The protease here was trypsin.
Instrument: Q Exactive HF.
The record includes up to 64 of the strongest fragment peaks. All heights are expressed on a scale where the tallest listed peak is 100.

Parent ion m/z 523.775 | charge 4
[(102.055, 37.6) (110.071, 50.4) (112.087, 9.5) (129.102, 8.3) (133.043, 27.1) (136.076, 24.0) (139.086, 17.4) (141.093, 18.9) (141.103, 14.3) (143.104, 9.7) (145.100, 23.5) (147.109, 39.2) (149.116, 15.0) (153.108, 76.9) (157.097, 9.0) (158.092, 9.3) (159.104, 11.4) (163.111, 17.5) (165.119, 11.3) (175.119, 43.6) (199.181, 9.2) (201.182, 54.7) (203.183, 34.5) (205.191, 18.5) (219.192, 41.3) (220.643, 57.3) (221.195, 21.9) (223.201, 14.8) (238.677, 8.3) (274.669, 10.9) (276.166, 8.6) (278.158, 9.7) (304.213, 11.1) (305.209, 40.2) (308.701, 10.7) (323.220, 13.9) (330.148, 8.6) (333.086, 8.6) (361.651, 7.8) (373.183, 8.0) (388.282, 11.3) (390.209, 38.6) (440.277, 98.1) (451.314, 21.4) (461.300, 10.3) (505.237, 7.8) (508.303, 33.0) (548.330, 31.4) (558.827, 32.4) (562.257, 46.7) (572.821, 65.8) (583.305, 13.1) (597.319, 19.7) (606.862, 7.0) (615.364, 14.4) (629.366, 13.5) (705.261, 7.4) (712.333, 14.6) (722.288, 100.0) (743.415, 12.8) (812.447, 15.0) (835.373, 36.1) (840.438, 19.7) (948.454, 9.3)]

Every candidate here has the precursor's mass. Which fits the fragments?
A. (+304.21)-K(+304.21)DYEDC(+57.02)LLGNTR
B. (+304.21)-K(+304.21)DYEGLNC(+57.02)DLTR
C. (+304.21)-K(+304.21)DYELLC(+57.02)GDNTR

Option: C; peptide: (+304.21)-K(+304.21)DYELLC(+57.02)GDNTR.

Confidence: 99%
Peak annotations: {"175.12": "y1", "276.17": "y2", "390.21": "y3", "505.24": "y4", "562.26": "y5", "722.29": "y6", "361.65": "y6 2+", "835.37": "y7", "948.45": "y8", "508.30": "b3 2+", "572.82": "b4 2+", "629.37": "b5 2+", "158.09": "y1-NH3", "373.18": "y3-NH3", "705.26": "y6-NH3", "333.09": "int(C(+57.02)GD)", "102.06": "immonium E", "112.09": "immonium R-NH3", "133.04": "immonium C(cam)", "136.08": "immonium Y"}